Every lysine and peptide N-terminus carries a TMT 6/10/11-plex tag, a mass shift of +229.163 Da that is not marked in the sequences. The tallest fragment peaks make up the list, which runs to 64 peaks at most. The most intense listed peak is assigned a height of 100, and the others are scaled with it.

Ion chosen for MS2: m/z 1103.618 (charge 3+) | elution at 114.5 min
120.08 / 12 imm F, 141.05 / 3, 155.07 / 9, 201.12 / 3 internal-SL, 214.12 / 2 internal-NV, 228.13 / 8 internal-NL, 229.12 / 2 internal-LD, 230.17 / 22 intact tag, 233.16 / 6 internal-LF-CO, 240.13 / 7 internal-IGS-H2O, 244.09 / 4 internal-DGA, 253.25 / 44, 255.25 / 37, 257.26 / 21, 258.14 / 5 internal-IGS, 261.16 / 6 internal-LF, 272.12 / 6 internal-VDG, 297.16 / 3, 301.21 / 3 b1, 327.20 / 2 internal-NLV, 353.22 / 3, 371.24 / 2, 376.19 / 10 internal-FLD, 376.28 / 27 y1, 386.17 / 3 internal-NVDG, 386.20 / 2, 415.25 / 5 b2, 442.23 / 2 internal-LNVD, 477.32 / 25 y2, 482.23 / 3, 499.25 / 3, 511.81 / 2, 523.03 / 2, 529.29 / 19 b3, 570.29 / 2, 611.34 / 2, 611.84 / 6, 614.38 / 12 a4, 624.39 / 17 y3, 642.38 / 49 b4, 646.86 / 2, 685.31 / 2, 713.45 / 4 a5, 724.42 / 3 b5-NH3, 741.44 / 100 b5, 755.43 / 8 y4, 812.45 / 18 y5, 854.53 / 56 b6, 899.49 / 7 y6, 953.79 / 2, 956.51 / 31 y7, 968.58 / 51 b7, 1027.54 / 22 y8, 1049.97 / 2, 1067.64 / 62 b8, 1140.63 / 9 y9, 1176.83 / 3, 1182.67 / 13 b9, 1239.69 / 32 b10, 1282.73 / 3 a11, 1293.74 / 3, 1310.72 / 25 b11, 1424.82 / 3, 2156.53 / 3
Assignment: ANNLVLNVDGAIGSLFLDLLAGSGMFTK
Assignment confidence: 99%
Formula: C144[13C]8H248N34[15N]2O43S | Theoretical neutral mass: 3307.8256 Da | Cleavages seen: 20 of 27 | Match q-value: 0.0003 | Measured neutral mass: 3307.832 Da

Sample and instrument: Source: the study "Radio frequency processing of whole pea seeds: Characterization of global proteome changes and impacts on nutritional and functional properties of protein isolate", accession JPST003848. Sample: Lathyrus oleraceus subsp. oleraceus. Experimental condition: material: seed protein isolate. Protease used: trypsin. Run on Q Exactive.